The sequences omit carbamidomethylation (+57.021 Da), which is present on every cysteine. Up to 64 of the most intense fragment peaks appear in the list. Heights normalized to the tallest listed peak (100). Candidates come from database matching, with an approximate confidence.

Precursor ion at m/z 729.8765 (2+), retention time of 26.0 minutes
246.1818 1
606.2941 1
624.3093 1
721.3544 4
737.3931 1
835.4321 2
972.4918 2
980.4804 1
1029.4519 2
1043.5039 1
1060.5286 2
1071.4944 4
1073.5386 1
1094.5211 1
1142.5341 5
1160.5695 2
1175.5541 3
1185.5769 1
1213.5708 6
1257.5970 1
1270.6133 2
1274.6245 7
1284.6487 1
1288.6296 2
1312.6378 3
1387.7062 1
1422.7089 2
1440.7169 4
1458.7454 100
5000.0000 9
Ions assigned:
835.4321,y7
972.4918,y8
1073.5386,y9
1160.5695,y10
1288.6296,y11
624.3093,b6
737.3931,b7
980.4804,b9
1094.5211,b10
1312.6378,b12
1270.6133,y11-H2O
606.2941,b6-H2O
721.3544,prec-NH3 2+
Putative IDs:
#1 GLQSTHINENFAK [90%]
Mods: none; Formula: C63H99N19O21; Precursor mass error: +8.3 ppm; Share of listed intensity explained: 14%; Backbone bonds with an ion: 9 of 12; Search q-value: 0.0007; Neutral mass: 1457.738 Da

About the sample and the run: Sample from Adineta vaga. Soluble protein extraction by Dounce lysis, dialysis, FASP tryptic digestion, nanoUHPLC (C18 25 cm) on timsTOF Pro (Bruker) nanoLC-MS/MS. Experimental condition: material: whole animal soluble protein extract. The protease here was trypsin. Mass spectrometer used: timsTOF Pro.